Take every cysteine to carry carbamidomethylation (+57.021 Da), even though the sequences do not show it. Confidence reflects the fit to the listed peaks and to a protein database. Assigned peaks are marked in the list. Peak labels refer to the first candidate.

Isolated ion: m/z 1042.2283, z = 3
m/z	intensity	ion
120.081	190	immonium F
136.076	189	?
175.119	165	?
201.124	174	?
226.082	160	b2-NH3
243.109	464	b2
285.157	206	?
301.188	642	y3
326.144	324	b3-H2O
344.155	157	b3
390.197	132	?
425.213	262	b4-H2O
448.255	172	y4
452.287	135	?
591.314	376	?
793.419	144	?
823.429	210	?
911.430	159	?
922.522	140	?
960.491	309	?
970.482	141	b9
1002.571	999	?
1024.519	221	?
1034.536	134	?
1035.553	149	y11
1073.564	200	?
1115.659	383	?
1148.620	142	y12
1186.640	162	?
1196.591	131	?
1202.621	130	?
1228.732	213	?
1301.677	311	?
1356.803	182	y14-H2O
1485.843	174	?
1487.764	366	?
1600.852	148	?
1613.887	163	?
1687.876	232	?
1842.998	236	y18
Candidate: NQTVLLEDGQALPFSHLILATGSTGLFPGK
P(correct): 90%
Lower-ranked matches: none
Modifications: none
Calculated monoisotopic mass: 3123.6605 Da
Error: +0.8 ppm
Intensity explained: 34%
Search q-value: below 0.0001
Protein: Ferroptosis suppressor protein 1 (AIFM2, A5PJM4)
Protein positions: 89-118
Organism: Bos taurus
Stretches of unproven order: N1-Q2, V4-G9, Q10-L12, P13-I18, A20-L26, P28-K30

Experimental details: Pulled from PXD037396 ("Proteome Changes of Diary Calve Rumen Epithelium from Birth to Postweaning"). The analysed material came from Bos taurus. The sample: strain: Holstein; material: rumen epithelium. The protease here was trypsin. MS/MS on Q Exactive HF, fragmentation by HCD.